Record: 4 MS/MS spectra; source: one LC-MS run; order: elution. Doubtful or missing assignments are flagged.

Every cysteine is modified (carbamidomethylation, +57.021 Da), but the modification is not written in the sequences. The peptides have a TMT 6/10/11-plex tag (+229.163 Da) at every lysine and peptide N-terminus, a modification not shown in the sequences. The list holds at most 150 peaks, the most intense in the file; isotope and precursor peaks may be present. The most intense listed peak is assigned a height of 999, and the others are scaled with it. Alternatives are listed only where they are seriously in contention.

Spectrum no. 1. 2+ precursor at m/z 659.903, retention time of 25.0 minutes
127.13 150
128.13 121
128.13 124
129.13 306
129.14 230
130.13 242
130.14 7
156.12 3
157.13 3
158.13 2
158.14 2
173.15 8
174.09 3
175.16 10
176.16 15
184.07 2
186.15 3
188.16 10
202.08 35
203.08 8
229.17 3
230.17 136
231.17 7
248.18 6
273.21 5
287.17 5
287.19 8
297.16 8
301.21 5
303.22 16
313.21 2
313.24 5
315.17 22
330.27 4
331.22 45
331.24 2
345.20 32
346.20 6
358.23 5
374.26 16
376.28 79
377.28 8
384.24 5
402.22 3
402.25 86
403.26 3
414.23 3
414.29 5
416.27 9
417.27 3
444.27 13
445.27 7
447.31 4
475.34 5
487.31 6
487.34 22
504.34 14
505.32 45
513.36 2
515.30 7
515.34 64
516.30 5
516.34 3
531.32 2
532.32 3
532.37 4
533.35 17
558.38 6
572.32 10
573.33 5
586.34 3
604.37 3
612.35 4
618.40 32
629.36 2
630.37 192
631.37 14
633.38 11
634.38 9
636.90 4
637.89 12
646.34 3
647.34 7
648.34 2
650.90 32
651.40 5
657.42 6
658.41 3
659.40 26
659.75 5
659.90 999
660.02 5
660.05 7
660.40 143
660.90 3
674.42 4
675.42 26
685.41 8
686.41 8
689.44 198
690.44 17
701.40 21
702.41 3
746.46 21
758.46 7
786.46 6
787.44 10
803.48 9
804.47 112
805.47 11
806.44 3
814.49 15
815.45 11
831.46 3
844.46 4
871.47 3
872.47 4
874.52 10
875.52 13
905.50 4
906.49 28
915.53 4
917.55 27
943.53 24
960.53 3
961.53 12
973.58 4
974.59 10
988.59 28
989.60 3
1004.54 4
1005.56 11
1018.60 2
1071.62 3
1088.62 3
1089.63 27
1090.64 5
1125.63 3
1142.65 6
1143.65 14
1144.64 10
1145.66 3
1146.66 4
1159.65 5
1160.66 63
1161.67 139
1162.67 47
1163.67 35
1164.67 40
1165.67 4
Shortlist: {"TAIN[Deamidated]AIEK": 0.99}
Molecular formula: C53[13C]8H105N11[15N]2O18
Share of listed intensity explained: 77%
Backbone bonds with an ion: 7 of 7
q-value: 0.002
Peak identities:
127.13  reporter
128.13  reporter
128.13  reporter
129.13  reporter
129.14  reporter
130.13  reporter
130.14  reporter
230.17  cleaved tag
231.17  cleaved tag isotope
303.22  a1
331.22  b1
374.26  a2
376.28  y1
377.28  y1 isotope
384.24  b2-H2O
402.25  b2
403.26  b2 isotope
487.31  y2-H2O
487.34  a3
505.32  y2
515.34  b3
516.34  b3 isotope
612.35  b4-H2O
618.40  y3
630.37  b4
631.37  b4 isotope
650.90  prec-H2O 2+
651.40  prec-H2O 2+ isotope
659.90  prec 2+
660.40  prec 2+ isotope
689.44  y4
690.44  y4 isotope
701.40  b5
702.41  b5 isotope
786.46  y5-H2O
787.44  y5-NH3
804.47  y5
805.47  y5 isotope
814.49  b6
915.53  a7
917.55  y6
943.53  b7
988.59  y7
989.60  y7 isotope

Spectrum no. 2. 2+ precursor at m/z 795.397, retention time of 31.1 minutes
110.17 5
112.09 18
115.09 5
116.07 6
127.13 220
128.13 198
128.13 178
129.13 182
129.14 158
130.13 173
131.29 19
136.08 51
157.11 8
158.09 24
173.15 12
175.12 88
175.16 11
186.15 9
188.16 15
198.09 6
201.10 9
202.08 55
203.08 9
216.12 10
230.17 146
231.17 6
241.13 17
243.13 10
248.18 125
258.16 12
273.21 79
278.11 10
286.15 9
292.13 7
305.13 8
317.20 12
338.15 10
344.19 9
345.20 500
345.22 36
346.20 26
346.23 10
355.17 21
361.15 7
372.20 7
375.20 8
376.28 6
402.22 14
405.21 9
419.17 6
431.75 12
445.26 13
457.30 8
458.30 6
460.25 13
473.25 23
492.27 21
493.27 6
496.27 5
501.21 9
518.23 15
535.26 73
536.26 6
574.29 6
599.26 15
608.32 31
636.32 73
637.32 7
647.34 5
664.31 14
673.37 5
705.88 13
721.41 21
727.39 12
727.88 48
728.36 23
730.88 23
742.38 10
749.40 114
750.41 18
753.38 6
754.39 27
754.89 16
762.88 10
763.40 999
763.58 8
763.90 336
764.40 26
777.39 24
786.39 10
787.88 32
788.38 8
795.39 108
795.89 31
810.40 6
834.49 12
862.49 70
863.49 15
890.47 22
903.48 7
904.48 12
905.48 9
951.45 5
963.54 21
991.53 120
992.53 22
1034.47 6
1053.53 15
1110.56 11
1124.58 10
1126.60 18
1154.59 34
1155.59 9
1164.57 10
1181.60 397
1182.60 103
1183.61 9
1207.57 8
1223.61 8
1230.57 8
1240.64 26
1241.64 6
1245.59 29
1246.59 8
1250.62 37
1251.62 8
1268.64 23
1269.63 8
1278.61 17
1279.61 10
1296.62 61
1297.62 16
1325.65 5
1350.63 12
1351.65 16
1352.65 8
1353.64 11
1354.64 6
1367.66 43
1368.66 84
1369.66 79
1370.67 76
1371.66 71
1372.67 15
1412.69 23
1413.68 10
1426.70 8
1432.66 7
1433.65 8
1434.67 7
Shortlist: {"N[Deamidated]GAYLLEYNM[Oxidation]R": 0.99}
Molecular formula: C67[13C]4H109N16[15N]O22S
Share of listed intensity explained: 74%
Backbone bonds with an ion: 10 of 10
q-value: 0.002
Peak identities:
112.09  immonium R-NH3
127.13  reporter
128.13  reporter
128.13  reporter
129.13  reporter
129.14  reporter
130.13  reporter
136.08  immonium Y
157.11  y1-H2O
158.09  y1-NH3
175.12  y1
230.17  cleaved tag
231.17  cleaved tag isotope
258.16  y2-CH4SO
292.13  internal GAY
305.13  y2-NH3
317.20  a1
345.20  b1
346.20  b1 isotope
372.20  y3-CH4SO
402.22  b2
405.21  internal GAYL
419.17  y3-NH3
445.26  a3
473.25  b3
535.26  y4-CH4SO
536.26  y4-CH4SO isotope
599.26  y4
608.32  a4
636.32  b4
637.32  b4 isotope
664.31  y5-CH4SO
721.41  a5
749.40  b5
750.41  b5 isotope
763.40  prec-CH4SO 2+
763.90  prec-CH4SO 2+ isotope
764.40  prec-CH4SO 2+ 2nd isotope
777.39  y6-CH4SO
786.39  prec-H2O 2+
834.49  a6
862.49  b6
863.49  b6 isotope
890.47  y7-CH4SO
963.54  a7
991.53  b7
992.53  b7 isotope
1053.53  y8-CH4SO
1124.58  y9-CH4SO
1126.60  a8
1154.59  b8
1155.59  b8 isotope
1181.60  y10-CH4SO
1182.60  y10-CH4SO isotope
1183.61  y10-CH4SO 2nd isotope
1240.64  a9
1241.64  a9 isotope
1245.59  y10
1246.59  y10 isotope
1250.62  b9-H2O
1251.62  b9-H2O isotope
1268.64  b9

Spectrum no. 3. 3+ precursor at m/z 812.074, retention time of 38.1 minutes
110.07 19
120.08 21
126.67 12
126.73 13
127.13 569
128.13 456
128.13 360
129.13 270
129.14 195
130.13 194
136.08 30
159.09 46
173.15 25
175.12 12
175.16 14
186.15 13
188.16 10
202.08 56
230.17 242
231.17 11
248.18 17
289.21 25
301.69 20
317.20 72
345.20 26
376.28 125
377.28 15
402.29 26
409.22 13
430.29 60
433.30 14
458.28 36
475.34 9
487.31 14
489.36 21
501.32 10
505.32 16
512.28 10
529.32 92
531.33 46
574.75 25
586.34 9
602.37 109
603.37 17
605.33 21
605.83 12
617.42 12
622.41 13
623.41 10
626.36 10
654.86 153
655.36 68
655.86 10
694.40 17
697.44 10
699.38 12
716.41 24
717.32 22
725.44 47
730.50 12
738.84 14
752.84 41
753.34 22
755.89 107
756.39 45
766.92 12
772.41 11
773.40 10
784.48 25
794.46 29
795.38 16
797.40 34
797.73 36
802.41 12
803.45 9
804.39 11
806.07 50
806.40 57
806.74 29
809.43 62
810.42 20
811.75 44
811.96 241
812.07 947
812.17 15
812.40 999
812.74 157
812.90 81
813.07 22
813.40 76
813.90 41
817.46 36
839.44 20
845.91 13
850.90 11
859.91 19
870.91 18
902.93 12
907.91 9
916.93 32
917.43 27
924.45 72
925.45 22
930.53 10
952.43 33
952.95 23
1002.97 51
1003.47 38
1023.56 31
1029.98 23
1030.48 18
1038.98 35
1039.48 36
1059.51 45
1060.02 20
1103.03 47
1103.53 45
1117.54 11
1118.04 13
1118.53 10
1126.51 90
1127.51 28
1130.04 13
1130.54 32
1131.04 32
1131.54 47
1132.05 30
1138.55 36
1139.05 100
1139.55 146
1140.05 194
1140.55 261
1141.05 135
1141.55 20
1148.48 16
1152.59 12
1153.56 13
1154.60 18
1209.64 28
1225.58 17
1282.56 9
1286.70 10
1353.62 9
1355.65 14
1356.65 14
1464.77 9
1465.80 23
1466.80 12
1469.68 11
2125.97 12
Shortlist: no peptide assigned

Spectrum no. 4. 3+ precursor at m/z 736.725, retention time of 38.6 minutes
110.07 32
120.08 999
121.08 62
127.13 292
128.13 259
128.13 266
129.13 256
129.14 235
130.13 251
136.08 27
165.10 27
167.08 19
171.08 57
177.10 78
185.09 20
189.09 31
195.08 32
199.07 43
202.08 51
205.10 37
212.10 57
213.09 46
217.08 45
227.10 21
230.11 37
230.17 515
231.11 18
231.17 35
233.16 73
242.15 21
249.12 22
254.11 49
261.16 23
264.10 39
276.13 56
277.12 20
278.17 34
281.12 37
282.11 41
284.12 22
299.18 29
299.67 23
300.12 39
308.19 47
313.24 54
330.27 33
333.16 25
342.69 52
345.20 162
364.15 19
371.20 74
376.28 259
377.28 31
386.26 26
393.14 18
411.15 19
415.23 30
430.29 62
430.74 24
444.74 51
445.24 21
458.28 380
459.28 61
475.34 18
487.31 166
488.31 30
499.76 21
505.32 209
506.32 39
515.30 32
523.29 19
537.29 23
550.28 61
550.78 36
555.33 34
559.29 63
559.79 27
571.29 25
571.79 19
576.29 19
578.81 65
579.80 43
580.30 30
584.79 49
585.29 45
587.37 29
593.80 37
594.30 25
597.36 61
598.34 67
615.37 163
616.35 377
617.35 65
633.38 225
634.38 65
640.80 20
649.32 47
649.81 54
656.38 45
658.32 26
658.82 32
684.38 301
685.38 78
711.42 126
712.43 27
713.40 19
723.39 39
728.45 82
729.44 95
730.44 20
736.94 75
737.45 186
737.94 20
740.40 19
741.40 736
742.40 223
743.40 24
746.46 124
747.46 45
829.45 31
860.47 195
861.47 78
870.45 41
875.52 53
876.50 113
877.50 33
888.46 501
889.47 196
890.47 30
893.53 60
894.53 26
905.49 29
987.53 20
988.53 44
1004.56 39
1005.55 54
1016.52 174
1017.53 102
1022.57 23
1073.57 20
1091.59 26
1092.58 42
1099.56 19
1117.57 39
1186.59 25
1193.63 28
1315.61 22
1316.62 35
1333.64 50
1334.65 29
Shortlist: {"DLPEGFQTS[Dehydrated]EFLQEK": 0.85}
Molecular formula: C95[13C]8H156N20[15N]2O31
Share of listed intensity explained: 78%
Backbone bonds with an ion: 14 of 14
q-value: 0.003
Peak identities:
120.08  immonium F
121.08  immonium F isotope
127.13  reporter
128.13  reporter
128.13  reporter
129.13  reporter
129.14  reporter
130.13  reporter
171.08  internal TS[Dehydrated]
177.10  internal GF-CO
199.07  internal S[Dehydrated]E
205.10  internal GF
212.10  internal QT-H2O
227.10  internal PE
230.11  internal QT
230.17  cleaved tag
231.17  cleaved tag isotope
233.16  internal FL-CO
242.15  internal LQ
249.12  internal EF-CO
261.16  internal FL
276.13  internal FQ
277.12  internal EF
282.11  internal TS[Dehydrated]E-H2O
284.12  internal PEG
300.12  internal TS[Dehydrated]E
308.19  y3-H2O 2+
333.16  internal GFQ
345.20  b1
376.28  y1
377.28  y1 isotope
430.29  a2
458.28  b2
459.28  b2 isotope
487.31  y2-H2O
488.31  y2-H2O isotope
505.32  y2
506.32  y2 isotope
555.33  b3
615.37  y3-H2O
616.35  y3-NH3
617.35  y3-NH3 isotope
633.38  y3
634.38  y3 isotope
656.38  a4
684.38  b4
685.38  b4 isotope
713.40  a5
723.39  b5-H2O
728.45  y4-H2O
729.44  y4-NH3
730.44  y4-NH3 isotope
741.40  b5
742.40  b5 isotope
743.40  b5 2nd isotope
746.46  y4
747.46  y4 isotope
860.47  a6
861.47  a6 isotope
870.45  b6-H2O
875.52  y5-H2O
876.50  y5-NH3
877.50  y5-NH3 isotope
888.46  b6
889.47  b6 isotope
890.47  b6 2nd isotope
893.53  y5
894.53  y5 isotope
988.53  a7
1004.56  y6-H2O
1005.55  y6-NH3
1016.52  b7
1017.53  b7 isotope
1022.57  y6
1091.59  y7
1099.56  b8-H2O
1117.57  b8
1186.59  b9

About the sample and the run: The sample originates from Chryseobacterium sp. P567. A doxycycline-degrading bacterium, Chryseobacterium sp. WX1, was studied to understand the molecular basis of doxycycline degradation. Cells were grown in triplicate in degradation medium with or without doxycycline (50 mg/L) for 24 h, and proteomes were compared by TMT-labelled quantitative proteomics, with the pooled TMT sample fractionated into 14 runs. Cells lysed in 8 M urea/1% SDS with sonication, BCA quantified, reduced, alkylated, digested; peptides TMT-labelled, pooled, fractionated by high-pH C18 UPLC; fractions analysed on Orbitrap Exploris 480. Recorded for this sample: strain: WX1; material: cells; time: 24 h; medium: doxycycline degradation medium. The protease used was trypsin. Instrument and fragmentation method: Orbitrap Exploris 480, HCD.